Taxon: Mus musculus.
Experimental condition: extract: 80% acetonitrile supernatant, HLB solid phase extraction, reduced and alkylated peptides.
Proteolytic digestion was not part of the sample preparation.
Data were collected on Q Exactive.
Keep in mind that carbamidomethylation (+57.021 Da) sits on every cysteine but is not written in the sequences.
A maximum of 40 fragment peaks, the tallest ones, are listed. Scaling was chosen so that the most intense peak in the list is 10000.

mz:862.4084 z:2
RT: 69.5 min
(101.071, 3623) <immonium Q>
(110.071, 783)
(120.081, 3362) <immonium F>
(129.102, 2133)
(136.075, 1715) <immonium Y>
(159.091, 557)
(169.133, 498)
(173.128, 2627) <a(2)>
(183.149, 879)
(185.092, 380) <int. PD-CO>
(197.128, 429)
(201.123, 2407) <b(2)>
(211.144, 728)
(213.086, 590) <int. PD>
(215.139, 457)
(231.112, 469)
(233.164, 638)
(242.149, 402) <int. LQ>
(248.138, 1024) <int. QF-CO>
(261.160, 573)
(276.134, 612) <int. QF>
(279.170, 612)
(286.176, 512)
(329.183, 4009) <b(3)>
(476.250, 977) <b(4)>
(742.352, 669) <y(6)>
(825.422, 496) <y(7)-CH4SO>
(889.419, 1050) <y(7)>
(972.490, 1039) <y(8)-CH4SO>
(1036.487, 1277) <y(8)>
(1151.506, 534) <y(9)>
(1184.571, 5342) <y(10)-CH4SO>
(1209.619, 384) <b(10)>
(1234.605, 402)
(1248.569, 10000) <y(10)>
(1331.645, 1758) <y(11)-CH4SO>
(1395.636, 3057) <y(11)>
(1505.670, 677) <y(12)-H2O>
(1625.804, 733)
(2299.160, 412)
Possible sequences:
1. SLQFPDFFARVSM[Oxidation]Y | 99%
Modified residues: oxidation on M13; Precursor error: -3.1 ppm; Matched intensity: 82%; Bonds covered: 8 of 13; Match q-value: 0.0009; Precursor neutral mass: 1722.802 Da